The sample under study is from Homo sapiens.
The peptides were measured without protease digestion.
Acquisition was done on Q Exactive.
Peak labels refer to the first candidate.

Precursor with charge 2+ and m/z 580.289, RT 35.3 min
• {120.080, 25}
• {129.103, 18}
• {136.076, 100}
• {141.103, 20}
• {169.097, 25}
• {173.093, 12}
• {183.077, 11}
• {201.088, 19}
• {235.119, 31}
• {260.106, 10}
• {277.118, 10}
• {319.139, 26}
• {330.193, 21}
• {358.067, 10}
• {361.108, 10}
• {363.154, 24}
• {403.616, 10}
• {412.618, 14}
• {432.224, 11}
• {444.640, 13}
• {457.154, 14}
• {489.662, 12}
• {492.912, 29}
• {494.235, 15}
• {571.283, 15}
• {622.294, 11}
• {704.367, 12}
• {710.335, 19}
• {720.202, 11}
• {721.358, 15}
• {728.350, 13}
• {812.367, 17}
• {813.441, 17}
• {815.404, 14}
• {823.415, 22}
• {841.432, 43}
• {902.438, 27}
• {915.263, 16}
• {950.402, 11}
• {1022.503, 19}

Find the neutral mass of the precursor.
1158.563 Da, from (m/z − 1.00728) × 2.

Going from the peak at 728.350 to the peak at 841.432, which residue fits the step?
The gap is 113.082, which matches leucine or isoleucine (L/I), residue mass 113.084.

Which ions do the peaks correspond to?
{"y2+": 319.139, "y3+": 432.224, "y6+": 812.367, "y8+": 1022.503, "b2+": 235.119, "b6+": 728.350, "b7+": 841.432, "b3-H2O+": 330.193, "b6-H2O+": 710.335, "b7-H2O+": 823.415, "a7+": 813.441, "p-H2O++": 571.283, "int LHQD": 494.235, "imm Y": 136.076}

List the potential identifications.
1) HPLHQDLHY [very strong, 99%]

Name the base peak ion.
The peak at m/z 136.076 belongs to imm Y, i.e. the immonium ion of tyrosine.

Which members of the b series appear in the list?
b2, b6 and b7.